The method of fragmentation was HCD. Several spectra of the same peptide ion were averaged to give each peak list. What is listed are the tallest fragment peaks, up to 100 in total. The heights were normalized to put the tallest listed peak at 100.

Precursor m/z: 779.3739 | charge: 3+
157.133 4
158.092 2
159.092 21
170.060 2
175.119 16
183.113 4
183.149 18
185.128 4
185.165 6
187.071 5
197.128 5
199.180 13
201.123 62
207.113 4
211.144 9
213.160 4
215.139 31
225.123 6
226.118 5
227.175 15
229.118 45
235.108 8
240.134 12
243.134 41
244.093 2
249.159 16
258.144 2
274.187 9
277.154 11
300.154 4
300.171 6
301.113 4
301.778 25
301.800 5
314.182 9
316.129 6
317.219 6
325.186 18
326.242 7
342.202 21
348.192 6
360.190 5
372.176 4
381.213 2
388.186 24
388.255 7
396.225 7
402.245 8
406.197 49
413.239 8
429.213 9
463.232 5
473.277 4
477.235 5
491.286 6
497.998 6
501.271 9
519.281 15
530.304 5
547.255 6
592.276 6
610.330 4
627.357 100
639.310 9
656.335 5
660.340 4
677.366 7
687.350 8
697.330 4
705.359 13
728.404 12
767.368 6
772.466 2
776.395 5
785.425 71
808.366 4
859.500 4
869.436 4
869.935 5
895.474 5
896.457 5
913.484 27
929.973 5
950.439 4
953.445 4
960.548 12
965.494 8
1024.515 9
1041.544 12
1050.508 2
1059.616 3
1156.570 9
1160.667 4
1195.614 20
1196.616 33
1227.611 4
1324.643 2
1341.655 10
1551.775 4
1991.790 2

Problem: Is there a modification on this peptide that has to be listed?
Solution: Yes, the following: phosphorylation on Y3.

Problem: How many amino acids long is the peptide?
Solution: 19 residues.

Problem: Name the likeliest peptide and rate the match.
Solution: ELY(ph)LWPINADQQGTPQQVR (very strong)

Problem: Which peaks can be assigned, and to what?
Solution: y1-NH3 at 158.092, immonium W at 159.092, y1 at 175.119, a2 at 215.139, b2-H2O at 225.123, b2 at 243.134, y2 at 274.187, int NAD at 301.113, y5++ at 314.182, int PIN at 325.186, int PINA at 396.225, y3 at 402.245, y4 at 530.304, y5-NH3 at 610.330, y5 at 627.357, int PINADQ at 639.310, y6 at 728.404, y14++ at 776.395, y7 at 785.425, y15++ at 869.436, y15++ M+1 at 869.935, y8-H2O at 895.474, y8-NH3 at 896.457, y8 at 913.484, y9-NH3 at 1024.515, y9 at 1041.544, y10 at 1156.570, y11 at 1227.611, y12 at 1341.655, y14 at 1551.775

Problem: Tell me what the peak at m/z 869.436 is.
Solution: What appears at m/z 869.436 is y15++, namely the last 15 residues (WPINADQQGTPQQVR), charge 2+.

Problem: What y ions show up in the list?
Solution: y1, y2, y3, y4, y5, y6, y7, y8, y9, y10, y11, y12, y14 and y15.

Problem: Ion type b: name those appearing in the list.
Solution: b2.

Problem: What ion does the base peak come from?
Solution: m/z: 627.357 | Ion: y5 | Description: the last 5 residues (PQQVR), charge 1+